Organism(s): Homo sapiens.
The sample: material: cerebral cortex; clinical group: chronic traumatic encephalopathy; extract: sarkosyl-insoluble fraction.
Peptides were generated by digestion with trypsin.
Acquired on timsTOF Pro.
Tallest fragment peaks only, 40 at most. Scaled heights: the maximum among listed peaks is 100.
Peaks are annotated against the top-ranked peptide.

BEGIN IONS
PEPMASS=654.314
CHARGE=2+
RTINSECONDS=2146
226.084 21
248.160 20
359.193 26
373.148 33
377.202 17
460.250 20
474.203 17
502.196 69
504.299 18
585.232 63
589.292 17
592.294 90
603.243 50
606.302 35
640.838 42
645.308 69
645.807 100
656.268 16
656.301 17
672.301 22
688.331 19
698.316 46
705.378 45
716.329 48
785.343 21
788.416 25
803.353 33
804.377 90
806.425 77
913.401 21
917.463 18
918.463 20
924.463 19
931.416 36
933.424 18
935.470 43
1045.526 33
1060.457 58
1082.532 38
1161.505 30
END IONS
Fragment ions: 226.084 b2, 248.160 y2, 359.193 y3-H2O, 373.148 b3, 377.202 y3, 502.196 b4, 585.232 b5-H2O, 592.294 y5, 603.243 b5, 645.308 prec-H2O++, 645.807 prec-NH3++, 688.331 a6, 698.316 b6-H2O, 705.378 y6, 716.329 b6, 785.343 b7-H2O, 788.416 y7-H2O, 803.353 b7, 806.425 y7, 913.401 b8-H2O, 917.463 y8-H2O, 918.463 y8-H2O isotope, 931.416 b8, 935.470 y8, 1060.457 b9, 1082.532 y9, 1161.505 b10
Possible identities: {"QD(-h2o)FETLSQETK": 0.85, "something else": 0.15}
PTMs: dehydration on D2; Formula: C56H86N14O22; Cleavages seen: 9 of 10; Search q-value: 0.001; From protein: Early endosome antigen 1 (EEA1, Q15075); Precursor neutral mass: 1306.613 Da; Order not shown by the fragments: Q1-D2